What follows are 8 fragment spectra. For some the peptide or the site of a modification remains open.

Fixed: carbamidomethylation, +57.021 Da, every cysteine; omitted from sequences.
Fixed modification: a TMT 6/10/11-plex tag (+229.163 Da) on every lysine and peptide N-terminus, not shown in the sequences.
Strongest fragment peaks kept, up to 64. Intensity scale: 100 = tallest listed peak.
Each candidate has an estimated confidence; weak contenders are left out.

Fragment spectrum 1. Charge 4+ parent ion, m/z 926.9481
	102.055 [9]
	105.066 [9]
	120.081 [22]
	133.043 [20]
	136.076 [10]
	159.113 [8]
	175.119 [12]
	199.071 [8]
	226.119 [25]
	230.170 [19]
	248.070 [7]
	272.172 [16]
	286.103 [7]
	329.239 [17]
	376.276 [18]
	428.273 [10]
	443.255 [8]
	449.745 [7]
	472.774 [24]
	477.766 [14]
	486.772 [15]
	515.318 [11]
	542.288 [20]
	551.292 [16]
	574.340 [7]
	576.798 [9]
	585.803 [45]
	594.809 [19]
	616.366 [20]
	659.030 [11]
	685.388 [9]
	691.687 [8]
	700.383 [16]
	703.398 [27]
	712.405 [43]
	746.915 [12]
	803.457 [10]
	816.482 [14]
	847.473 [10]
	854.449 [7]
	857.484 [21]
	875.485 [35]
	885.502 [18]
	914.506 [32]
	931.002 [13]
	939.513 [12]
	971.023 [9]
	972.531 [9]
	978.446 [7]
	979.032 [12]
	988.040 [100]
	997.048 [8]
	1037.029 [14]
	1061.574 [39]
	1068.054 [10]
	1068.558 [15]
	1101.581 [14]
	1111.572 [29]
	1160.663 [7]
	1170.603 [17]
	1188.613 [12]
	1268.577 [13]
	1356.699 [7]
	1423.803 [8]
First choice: VWTSLS(+79.97)SESVSCPQGSLS(+79.97)PAASLIQVSERPR
Estimated confidence: 75%
Alternatives: VWTSLSS(+79.97)ESVSCPQGSLS(+79.97)PAASLIQVSERPR (20%)
Protein match: non-specific serine/threonine protein kinase (Cdc42bpg, D3Z837)
What each peak is under the best match: 175.119 -> y1, 272.172 -> y2, 428.273 -> y3, 1423.803 -> y13, 712.405 -> y13²⁺, 1037.029 -> y19²⁺, 691.687 -> y19³⁺, 329.239 -> b1, 515.318 -> b2, 616.366 -> b3, 703.398 -> b4, 816.482 -> b5, 854.449 -> y7-NH3, 746.915 -> y14-H3PO4²⁺, 803.457 -> y15-H3PO4²⁺, 875.485 -> y17-H3PO4²⁺, 939.513 -> y18-H3PO4²⁺, 988.040 -> y19-H3PO4²⁺, 1068.054 -> y20-H3PO4²⁺, 1111.572 -> y21-H3PO4²⁺, 685.388 -> b4-H2O, 885.502 -> b6-H3PO4, 972.531 -> b7-H3PO4, 1101.581 -> b8-H3PO4, 1188.613 -> b9-H3PO4, 1268.577 -> b9-H2O, 226.119 -> int(PQ), 248.070 -> int(SC), 102.055 -> Imm-E, 133.043 -> Imm-C(cam), 230.170 -> intact tag, 1068.558 -> y20-H3PO4²⁺ iso1

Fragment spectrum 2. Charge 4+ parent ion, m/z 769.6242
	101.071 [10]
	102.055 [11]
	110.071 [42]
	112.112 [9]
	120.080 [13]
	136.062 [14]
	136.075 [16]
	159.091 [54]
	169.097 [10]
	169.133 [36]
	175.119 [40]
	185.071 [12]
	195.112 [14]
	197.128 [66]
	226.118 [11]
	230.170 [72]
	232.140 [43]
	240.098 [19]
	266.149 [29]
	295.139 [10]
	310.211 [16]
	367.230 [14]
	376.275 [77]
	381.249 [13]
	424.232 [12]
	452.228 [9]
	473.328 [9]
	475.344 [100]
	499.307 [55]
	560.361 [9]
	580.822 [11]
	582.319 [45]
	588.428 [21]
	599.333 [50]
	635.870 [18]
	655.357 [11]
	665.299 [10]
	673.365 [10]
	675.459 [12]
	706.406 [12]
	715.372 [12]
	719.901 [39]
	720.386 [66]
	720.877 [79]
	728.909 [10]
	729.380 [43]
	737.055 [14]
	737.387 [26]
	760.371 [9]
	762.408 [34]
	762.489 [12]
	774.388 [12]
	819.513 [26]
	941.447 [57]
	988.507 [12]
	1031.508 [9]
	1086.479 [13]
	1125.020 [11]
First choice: HSQPT(+79.97)PEPQS(+79.97)PTEPPAWGSSIVK
Estimated confidence: 90%
Alternatives: HSQPT(+79.97)PEPQSPT(+79.97)EPPAWGSSIVK (5%)
Molecular formula: C125[13C]8H207N31[15N]2O46P2
Order not shown by the fragments: S2-Q3, P4-E7, P8-E13, P14-W17
What each peak is under the best match: 376.275 -> y1, 475.344 -> y2, 588.428 -> y3, 675.459 -> y4, 762.489 -> y5, 819.513 -> y6, 635.870 -> y10²⁺, 367.230 -> b1, 582.319 -> b3, 1086.479 -> b7, 762.408 -> b5-H3PO4, 988.507 -> b7-H3PO4, 266.149 -> int(PPA), 452.228 -> int(PPAW), 101.071 -> Imm-Q, 102.055 -> Imm-E, 110.071 -> Imm-H, 159.091 -> Imm-W, 230.170 -> intact tag

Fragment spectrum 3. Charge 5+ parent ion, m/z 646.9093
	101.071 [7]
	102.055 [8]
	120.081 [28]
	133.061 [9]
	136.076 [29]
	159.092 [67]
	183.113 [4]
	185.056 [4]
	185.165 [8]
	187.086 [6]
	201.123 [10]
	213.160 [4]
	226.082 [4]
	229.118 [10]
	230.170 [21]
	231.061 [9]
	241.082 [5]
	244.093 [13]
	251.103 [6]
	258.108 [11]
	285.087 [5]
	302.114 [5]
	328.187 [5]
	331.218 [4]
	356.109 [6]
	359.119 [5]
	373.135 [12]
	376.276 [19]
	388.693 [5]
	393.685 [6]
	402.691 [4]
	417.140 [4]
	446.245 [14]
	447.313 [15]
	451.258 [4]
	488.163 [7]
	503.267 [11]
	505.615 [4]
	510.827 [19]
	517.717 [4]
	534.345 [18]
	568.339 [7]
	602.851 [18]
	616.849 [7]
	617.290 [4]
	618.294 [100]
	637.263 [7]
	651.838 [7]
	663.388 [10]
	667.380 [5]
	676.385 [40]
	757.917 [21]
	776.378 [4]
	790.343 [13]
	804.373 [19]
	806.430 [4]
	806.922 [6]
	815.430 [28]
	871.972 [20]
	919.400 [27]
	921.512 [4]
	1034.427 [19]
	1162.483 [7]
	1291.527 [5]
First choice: TDGDWDDQEVLDYFS(+79.97)DKESAK
Estimated confidence: 99%
Molecular formula: C130[13C]12H212N28[15N]3O52P
Order not shown by the fragments: V10-F14
What each peak is: 376.276 -> y1, 447.313 -> y2, 534.345 -> y3, 663.388 -> y4, 510.827 -> y5²⁺, 568.339 -> y6²⁺, 651.838 -> y7²⁺, 331.218 -> b1, 446.245 -> b2, 503.267 -> b3, 618.294 -> b4, 804.373 -> b5, 919.400 -> b6, 1034.427 -> b7, 1162.483 -> b8, 1291.527 -> b9, 602.851 -> y7-H3PO4²⁺, 676.385 -> y8-H3PO4²⁺, 757.917 -> y9-H3PO4²⁺, 815.430 -> y10-H3PO4²⁺, 871.972 -> y11-H3PO4²⁺, 921.512 -> y12-H3PO4²⁺, 776.378 -> a5, 185.165 -> int(VL-CO), 201.123 -> int(EV-CO), 213.160 -> int(VL), 229.118 -> int(EV), 231.061 -> int(DD), 244.093 -> int(DQ), 258.108 -> int(QE), 302.114 -> int(DW), 328.187 -> int(VLD), 359.119 -> int(DDQ), 373.135 -> int(DQE), 417.140 -> int(DWD), 488.163 -> int(DDQE), 101.071 -> Imm-Q, 102.055 -> Imm-E, 120.081 -> Imm-F, 136.076 -> Imm-Y, 159.092 -> Imm-W, 230.170 -> intact tag

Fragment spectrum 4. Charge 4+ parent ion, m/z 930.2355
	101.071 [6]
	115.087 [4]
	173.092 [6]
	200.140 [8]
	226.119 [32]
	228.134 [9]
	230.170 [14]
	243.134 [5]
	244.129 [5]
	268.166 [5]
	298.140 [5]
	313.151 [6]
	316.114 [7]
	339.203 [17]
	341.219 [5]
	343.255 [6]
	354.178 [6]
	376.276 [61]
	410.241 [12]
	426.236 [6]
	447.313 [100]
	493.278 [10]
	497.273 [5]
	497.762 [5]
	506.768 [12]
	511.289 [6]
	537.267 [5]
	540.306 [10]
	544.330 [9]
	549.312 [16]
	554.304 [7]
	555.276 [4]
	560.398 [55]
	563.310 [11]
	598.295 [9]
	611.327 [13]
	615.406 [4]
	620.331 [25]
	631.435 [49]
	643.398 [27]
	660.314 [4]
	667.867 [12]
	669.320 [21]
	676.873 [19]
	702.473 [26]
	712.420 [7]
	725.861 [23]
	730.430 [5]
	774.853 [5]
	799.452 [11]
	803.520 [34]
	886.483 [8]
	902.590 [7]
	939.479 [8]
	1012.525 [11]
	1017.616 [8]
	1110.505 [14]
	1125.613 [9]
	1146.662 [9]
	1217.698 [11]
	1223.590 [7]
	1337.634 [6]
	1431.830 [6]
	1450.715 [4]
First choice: LSNVSS(+79.97)SGS(+79.97)INLLESPQLATLAEDVTAALAK
Estimated confidence: 50%
Alternatives: LSNVSSS(+79.97)GS(+79.97)INLLESPQLATLAEDVTAALAK (35%); LSNVSS(+79.97)S(+79.97)GSINLLESPQLATLAEDVTAALAK (5%)
Protein match: Microtubule-associated protein 2 (Map2, P15146)
What each peak is under the best match: 376.276 -> y1, 447.313 -> y2, 560.398 -> y3, 631.435 -> y4, 702.473 -> y5, 803.520 -> y6, 902.590 -> y7, 1017.616 -> y8, 1146.662 -> y9, 1217.698 -> y10, 1431.830 -> y12, 343.255 -> b1, 544.330 -> b3, 643.398 -> b4, 730.430 -> b5, 712.420 -> b5-H2O, 799.452 -> b6-H3PO4, 886.483 -> b7-H3PO4, 1110.505 -> b9-H3PO4, 1223.590 -> b10-H3PO4, 1337.634 -> b11-H3PO4, 1450.715 -> b12-H3PO4, 615.406 -> a4, 173.092 -> int(AT), 200.140 -> int(IN-CO), 226.119 -> int(PQ), 228.134 -> int(IN), 243.134 -> int(LE), 244.129 -> int(TAA), 313.151 -> int(SPQ), 316.114 -> int(AED), 339.203 -> int(PQL), 341.219 -> int(INL), 410.241 -> int(PQLA), 426.236 -> int(SPQL), 511.289 -> int(PQLAT), 101.071 -> Imm-Q, 230.170 -> intact tag

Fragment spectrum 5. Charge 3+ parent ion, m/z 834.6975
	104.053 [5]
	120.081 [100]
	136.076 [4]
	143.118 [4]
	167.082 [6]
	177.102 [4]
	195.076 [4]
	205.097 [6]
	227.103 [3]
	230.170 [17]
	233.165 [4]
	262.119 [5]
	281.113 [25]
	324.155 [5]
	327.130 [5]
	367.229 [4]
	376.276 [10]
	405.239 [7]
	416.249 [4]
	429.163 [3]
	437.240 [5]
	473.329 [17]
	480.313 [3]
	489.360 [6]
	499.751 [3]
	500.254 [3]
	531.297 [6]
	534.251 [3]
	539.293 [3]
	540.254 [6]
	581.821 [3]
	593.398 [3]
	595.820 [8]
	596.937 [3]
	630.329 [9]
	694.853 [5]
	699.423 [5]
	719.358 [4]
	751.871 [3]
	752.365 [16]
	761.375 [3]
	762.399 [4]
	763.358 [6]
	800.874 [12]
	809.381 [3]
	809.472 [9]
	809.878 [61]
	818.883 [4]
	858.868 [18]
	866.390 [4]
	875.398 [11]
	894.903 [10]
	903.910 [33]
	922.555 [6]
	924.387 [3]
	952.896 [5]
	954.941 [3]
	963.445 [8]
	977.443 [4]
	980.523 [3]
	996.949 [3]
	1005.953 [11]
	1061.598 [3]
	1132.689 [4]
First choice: KEESEES(+79.97)EDDMGFGLFD
Estimated confidence: 75%
Alternatives: KEESEES(+79.97)DEDMGFGLFD (15%)
What each peak is under the best match: 281.113 -> y2, 1061.598 -> b5, 531.297 -> b5²⁺, 595.820 -> b6²⁺, 858.868 -> b10²⁺, 924.387 -> b11²⁺, 952.896 -> b12²⁺, 630.329 -> b7-H3PO4²⁺, 694.853 -> b8-H3PO4²⁺, 752.365 -> b9-H3PO4²⁺, 809.878 -> b10-H3PO4²⁺, 875.398 -> b11-H3PO4²⁺, 903.910 -> b12-H3PO4²⁺, 977.443 -> b13-H3PO4²⁺, 1005.953 -> b14-H3PO4²⁺, 177.102 -> int(GF-CO), 205.097 -> int(GF), 262.119 -> int(GFG), 104.053 -> Imm-M, 120.081 -> Imm-F, 230.170 -> intact tag

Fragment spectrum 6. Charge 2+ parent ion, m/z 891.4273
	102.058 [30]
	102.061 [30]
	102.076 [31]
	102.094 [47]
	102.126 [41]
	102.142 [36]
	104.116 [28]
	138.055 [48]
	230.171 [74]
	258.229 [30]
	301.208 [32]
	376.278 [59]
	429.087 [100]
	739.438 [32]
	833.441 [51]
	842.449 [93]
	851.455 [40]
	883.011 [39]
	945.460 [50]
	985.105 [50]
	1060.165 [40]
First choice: AQS(+79.97)GTDSSPEHK
Estimated confidence: 45%
Alternatives: AQSGT(+79.97)DSSPEHK (20%); AQSGTDS(+79.97)SPEHK (15%); AQSGTDSS(+79.97)PEHK (10%)
Protein match: Serine/arginine repetitive matrix 2 (Srrm2, A0A8I6A2Y2)
What each peak is under the best match: 376.278 -> y1, 739.438 -> y4, 301.208 -> b1, 945.460 -> b8-H3PO4, 842.449 -> parent-H3PO4²⁺, 230.171 -> intact tag

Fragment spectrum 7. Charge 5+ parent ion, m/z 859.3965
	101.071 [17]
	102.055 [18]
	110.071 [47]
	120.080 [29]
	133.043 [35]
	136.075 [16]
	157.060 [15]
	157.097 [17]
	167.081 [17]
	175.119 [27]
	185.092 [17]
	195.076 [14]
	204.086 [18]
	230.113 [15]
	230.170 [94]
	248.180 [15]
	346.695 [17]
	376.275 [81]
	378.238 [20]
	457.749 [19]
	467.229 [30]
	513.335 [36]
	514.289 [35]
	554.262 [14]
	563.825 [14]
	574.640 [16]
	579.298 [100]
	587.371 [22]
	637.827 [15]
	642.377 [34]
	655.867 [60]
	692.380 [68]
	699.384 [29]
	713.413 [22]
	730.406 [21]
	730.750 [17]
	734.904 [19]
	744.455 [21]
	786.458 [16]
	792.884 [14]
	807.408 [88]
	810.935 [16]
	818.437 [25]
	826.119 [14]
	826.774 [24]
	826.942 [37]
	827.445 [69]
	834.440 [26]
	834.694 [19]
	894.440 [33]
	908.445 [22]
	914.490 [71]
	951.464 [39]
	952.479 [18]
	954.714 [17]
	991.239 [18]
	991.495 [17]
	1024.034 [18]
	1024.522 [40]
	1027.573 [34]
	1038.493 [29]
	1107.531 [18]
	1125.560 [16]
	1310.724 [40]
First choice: DSFIDSGSS(+79.97)SCTSSSSKTNS(+79.97)PSASPSVLSNAEHK
Estimated confidence: 15%
Alternatives: DSFIDSGSSSCTS(+79.97)SSSKTNS(+79.97)PSASPSVLSNAEHK (5%); DSFIDSGSSSCTSS(+79.97)SSKTNS(+79.97)PSASPSVLSNAEHK (5%); DSFIDSGSSSCTSSS(+79.97)SKTNS(+79.97)PSASPSVLSNAEHK (5%); another sequence or form (70%)
What each peak is under the best match: 376.275 -> y1, 513.335 -> y2, 642.377 -> y3, 713.413 -> y4, 914.490 -> y6, 457.749 -> y6²⁺, 1027.573 -> y7, 514.289 -> y7²⁺, 563.825 -> y8²⁺, 1310.724 -> y10, 655.867 -> y10²⁺, 699.384 -> y11²⁺, 734.904 -> y12²⁺, 826.942 -> y14²⁺, 579.298 -> b3, 692.380 -> b4, 807.408 -> b5, 894.440 -> b6, 951.464 -> b7, 1038.493 -> b8, 818.437 -> y14-NH3²⁺, 157.097 -> int(PS-CO), 167.081 -> int(PS-H2O), 185.092 -> int(PS), 102.055 -> Imm-E, 110.071 -> Imm-H, 120.080 -> Imm-F, 133.043 -> Imm-C(cam), 230.170 -> intact tag, 827.445 -> y14²⁺ iso1

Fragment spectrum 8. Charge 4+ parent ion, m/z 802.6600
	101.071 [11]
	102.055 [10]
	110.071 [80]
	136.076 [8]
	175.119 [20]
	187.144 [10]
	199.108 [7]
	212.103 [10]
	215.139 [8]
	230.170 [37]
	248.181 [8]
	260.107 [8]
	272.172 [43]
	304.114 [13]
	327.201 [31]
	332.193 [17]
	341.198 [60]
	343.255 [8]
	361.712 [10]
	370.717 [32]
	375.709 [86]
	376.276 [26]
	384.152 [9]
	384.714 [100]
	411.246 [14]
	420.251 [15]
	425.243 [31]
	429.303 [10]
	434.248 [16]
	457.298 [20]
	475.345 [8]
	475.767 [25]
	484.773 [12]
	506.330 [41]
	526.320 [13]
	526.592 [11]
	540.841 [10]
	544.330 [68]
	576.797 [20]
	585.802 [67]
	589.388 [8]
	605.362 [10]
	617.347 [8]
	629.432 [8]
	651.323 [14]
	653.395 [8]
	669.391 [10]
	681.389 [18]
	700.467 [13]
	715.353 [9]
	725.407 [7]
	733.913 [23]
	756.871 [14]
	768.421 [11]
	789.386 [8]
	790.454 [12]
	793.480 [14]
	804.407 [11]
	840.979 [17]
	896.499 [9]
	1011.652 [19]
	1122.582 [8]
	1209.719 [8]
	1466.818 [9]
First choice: GGISHSVTSDMQTIEQES(+79.97)PTLAKPR
Estimated confidence: 99%
Molecular formula: C127[13C]8H226N35[15N]2O48PS
Protein match: ADP-ribosylation factor GTPase-activating protein 3 (Arfgap3, Q4KLN7)
Order not shown by the fragments: G1-I3, S9-D10, T13-S18, P19-L21
What each peak is: 175.119 -> y1, 272.172 -> y2, 629.432 -> y3, 700.467 -> y4, 1011.652 -> y7, 506.330 -> y7²⁺, 457.298 -> b3, 544.330 -> b4, 681.389 -> b5, 341.198 -> b5²⁺, 768.421 -> b6, 384.714 -> b6²⁺, 434.248 -> b7²⁺, 484.773 -> b8²⁺, 585.802 -> b10²⁺, 651.323 -> b11²⁺, 715.353 -> b12²⁺, 540.841 -> y8-H3PO4²⁺, 1209.719 -> y9-H3PO4, 605.362 -> y9-H3PO4²⁺, 669.391 -> y10-H3PO4²⁺, 1466.818 -> y11-H3PO4, 733.913 -> y11-H3PO4²⁺, 790.454 -> y12-H3PO4²⁺, 840.979 -> y13-H3PO4²⁺, 526.320 -> b4-H2O, 332.193 -> b5-H2O²⁺, 375.709 -> b6-H2O²⁺, 425.243 -> b7-H2O²⁺, 475.767 -> b8-H2O²⁺, 576.797 -> b10-H2O²⁺, 756.871 -> b13-H2O²⁺, 429.303 -> a3, 653.395 -> a5, 187.144 -> int(TI-CO), 199.108 -> int(PT), 215.139 -> int(TI), 260.107 -> int(MQ), 304.114 -> int(TSD), 101.071 -> Imm-Q, 102.055 -> Imm-E, 110.071 -> Imm-H, 230.170 -> intact tag

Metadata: The sample derives from Rattus norvegicus. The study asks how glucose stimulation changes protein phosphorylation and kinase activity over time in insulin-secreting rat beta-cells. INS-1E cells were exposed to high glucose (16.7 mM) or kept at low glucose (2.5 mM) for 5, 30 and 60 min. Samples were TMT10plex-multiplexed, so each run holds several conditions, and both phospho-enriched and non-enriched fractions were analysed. RIPA lysis, TCEP reduction, iodoacetamide alkylation, methanol/chloroform precipitation, trypsin/LysC digestion, TMT10plex labelling and pooling, TiO2 phosphopeptide enrichment; nano RP-LC MS/MS on an LTQ Orbitrap Elite with C18 PepMap columns. For digestion, trypsin was used. The instrument was LTQ Orbitrap Elite.